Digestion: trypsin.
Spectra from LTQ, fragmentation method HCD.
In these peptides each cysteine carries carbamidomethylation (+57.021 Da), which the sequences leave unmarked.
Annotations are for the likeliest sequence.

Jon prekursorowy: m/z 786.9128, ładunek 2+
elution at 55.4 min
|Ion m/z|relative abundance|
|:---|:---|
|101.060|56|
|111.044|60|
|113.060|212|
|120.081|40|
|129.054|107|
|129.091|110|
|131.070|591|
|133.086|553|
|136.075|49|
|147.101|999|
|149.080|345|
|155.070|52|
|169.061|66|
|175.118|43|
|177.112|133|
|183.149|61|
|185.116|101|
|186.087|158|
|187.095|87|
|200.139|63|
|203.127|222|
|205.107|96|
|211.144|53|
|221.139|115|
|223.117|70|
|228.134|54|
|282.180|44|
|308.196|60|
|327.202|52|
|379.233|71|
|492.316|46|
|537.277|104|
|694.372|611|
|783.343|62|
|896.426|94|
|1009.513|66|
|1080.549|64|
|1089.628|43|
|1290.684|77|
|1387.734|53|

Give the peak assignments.
175.118 [y1], 537.277 [y5], 783.343 [y7], 896.426 [y8], 1009.513 [y9], 1080.549 [y10], 1290.684 [y12], 1387.734 [y13], 694.372 [y13++], 186.087 [b2], 169.061 [b2-NH3], 282.180 [int. PLA], 308.196 [int. PPL], 379.233 [int. PPLA], 492.316 [int. PPLAI], 120.081 [Imm-F]

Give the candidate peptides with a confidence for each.
GQPPLAILMDFGSAR
Confidence: 0.99

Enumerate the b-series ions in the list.
b2.

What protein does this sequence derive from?
non-specific serine/threonine protein kinase (At5g08160, A0A178UQ32), residues 200 to 214 (not unique: other genes encoding it, 2).

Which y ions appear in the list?
y1, y5, y7, y8, y9, y10, y12 and y13.

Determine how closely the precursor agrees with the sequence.
The error is -1.2 ppm, given a calculated m/z of 786.9138.